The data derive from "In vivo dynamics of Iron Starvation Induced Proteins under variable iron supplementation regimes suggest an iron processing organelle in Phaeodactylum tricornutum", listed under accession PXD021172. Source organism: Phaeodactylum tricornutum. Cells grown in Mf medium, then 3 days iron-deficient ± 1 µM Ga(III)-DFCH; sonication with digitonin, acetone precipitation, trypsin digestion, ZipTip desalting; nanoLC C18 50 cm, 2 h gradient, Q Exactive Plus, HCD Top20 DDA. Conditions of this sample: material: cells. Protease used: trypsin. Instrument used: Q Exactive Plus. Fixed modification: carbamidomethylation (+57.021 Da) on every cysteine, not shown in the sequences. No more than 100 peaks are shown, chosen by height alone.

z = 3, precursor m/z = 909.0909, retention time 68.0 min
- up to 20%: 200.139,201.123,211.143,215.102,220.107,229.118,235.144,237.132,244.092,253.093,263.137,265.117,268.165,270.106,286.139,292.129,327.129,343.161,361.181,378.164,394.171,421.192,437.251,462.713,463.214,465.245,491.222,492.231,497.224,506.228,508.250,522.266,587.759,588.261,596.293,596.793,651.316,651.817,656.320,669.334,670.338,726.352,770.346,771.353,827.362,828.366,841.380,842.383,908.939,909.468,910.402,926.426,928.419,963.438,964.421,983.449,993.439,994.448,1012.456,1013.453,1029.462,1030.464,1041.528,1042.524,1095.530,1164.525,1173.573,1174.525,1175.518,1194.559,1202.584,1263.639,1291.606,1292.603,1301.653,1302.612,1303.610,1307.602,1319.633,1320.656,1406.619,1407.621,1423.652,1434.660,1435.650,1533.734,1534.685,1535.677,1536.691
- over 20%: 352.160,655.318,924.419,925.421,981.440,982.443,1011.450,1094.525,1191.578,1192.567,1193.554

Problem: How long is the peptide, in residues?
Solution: A total of 25 residues.

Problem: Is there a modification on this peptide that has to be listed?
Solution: Nope.

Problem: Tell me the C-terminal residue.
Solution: Arginine, i.e. R.

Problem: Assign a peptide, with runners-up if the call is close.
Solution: VHDIGFGDSTYVDQPLGPGDFFGER
Confidence: secure, 99%

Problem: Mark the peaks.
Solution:
- 201.12: internal-DI-28
- 211.14: internal-PL
- 215.10: internal-VD
- 229.12: internal-DI
- 235.14: internal-YV-28
- 237.13: b2
- 244.09: internal-DQ
- 253.09: internal-HD
- 263.14: internal-YV
- 265.12: internal-TY
- 268.17: internal-PLG
- 270.11: internal-PGD
- 286.14: internal-DIG
- 327.13: internal-GPGD
- 343.16: internal-VDQ
- 352.16: b3
- 361.18: y3
- 378.16: internal-YVD
- 421.19: b8^2
- 437.25: a4
- 462.71: y8^2
- 463.21: y8^2 isotope
- 465.25: b4
- 491.22: y9^2
- 506.23: b10-18^2
- 508.25: y4
- 522.27: b5
- 587.76: b11-18^2
- 588.26: b11-18^2 isotope
- 596.29: y11^2
- 596.79: y11^2 isotope
- 651.32: b6-18
- 655.32: y5
- 656.32: y5 isotope
- 669.33: b6
- 670.34: b6 isotope
- 726.35: b7
- 770.35: y6
- 771.35: y6 isotope
- 827.36: y7
- 828.37: y7 isotope
- 841.38: b8
- 842.38: b8 isotope
- 924.42: y8
- 925.42: y8 isotope
- 926.43: y8 2nd isotope
- 928.42: b9
- 963.44: y9-18
- 964.42: y9-17
- 981.44: y9
- 982.44: y9 isotope
- 983.45: y9 2nd isotope
- 1011.45: b10-18
- 1012.46: b10-18 isotope
- 1013.45: b10-18 2nd isotope
- 1029.46: b10
- 1030.46: b10 isotope
- 1094.53: y10
- 1095.53: y10 isotope
- 1173.57: y11-18
- 1174.53: b11-18
- 1175.52: b11-18 isotope
- 1191.58: y11
- 1302.61: y12-17
- 1303.61: y12-17 isotope
- 1319.63: y12
- 1406.62: b13
- 1407.62: b13 isotope
- 1434.66: y13
- 1533.73: y14
- 1534.69: b14
- 1535.68: b14 isotope
- 1536.69: b14 2nd isotope

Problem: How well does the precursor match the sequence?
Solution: The deviation from the calculated m/z of 909.0891 is +1.9 ppm.

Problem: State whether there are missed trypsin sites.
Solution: Zero.

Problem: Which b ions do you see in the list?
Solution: b2, b3, b4, b5, b6, b7, b8, b9, b10, b13 and b14.

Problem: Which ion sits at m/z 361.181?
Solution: m/z 361.181 is due to y3, that is, the last 3 residues (GER), charge 1+.